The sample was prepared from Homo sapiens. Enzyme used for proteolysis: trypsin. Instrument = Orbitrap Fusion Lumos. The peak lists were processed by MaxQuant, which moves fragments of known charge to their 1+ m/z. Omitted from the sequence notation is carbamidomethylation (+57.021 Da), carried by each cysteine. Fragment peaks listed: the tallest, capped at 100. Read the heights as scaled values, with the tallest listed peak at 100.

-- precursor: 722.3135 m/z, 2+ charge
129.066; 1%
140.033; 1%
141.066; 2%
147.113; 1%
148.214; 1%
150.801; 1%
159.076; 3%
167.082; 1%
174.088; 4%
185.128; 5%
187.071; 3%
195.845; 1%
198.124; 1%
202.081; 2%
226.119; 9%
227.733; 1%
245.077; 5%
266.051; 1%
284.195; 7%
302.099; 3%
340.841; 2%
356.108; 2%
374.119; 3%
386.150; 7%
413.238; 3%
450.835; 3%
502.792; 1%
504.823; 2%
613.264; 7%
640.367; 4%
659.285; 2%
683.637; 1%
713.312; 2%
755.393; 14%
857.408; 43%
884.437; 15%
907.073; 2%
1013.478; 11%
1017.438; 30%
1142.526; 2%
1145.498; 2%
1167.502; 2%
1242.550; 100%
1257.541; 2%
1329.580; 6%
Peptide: NSPQCPESMEVR(+10.01) (99%)
Mods: a heavy SILAC label on R12 | Mass error: -2.3 ppm | Share of listed intensity explained: 71% | Bond coverage: 8 of 11 | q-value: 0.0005 | Protein match: Lipopolysaccharide-responsive and beige-like anchor protein (LRBA, P50851) | Position in protein: 828-839 | Organism: Homo sapiens
Identified fragments:
185.128: y1
284.195: y2
413.238: y3
857.408: y7
1017.438: y8
1145.498: y9
1242.550: y10
1329.580: y11
202.081: b2
613.264: y10-NH3++
174.088: a2
713.312: precursor-H2O++
198.124: int. PQ-CO
226.119: int. PQ
386.150: int. PQC